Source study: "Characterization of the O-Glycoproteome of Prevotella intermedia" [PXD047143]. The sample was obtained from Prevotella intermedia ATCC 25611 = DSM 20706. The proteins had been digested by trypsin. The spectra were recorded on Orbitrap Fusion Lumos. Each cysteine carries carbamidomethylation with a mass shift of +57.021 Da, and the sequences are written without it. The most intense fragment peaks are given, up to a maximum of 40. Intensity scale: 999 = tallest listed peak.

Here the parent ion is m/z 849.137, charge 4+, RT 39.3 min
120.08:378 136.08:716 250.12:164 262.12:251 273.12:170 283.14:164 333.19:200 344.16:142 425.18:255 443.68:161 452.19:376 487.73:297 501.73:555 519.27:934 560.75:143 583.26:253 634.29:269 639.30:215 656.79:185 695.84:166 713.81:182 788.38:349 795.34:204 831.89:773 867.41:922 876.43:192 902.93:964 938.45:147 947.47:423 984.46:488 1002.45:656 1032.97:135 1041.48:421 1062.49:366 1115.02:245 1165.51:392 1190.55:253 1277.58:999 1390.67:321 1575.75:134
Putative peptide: KHNDM(ox)FNVYFNYAASGQISQDANKDWGTR (very strong)
Modified residues: oxidation on M5 | Matched intensity: 95% | Order taken from the database: K1-N7, G16-Q17, N23-K24, G27-R29
Fragment assignments: {"120.08": "F immonium", "136.08": "Y immonium", "262.12": "int FN", "273.12": "int SGQ", "333.19": "y3", "344.16": "int ASGQ", "425.18": "int YFN", "443.68": "b7-NH3²⁺", "452.19": "b7²⁺", "501.73": "b8²⁺", "519.27": "y4", "583.26": "b9²⁺", "634.29": "y5", "639.30": "y11²⁺", "656.79": "b10²⁺", "695.84": "y12²⁺", "713.81": "b11²⁺", "788.38": "y14²⁺", "795.34": "b12²⁺", "831.89": "y15²⁺", "867.41": "y16²⁺", "876.43": "y7", "902.93": "y17²⁺", "938.45": "b8-CH4SO", "947.47": "y8", "984.46": "y18²⁺", "1002.45": "b8", "1032.97": "y19-NH3²⁺", "1041.48": "y19²⁺", "1062.49": "y9", "1115.02": "y20²⁺", "1165.51": "b9", "1190.55": "y10", "1277.58": "y11", "1390.67": "y12", "1575.75": "y14"}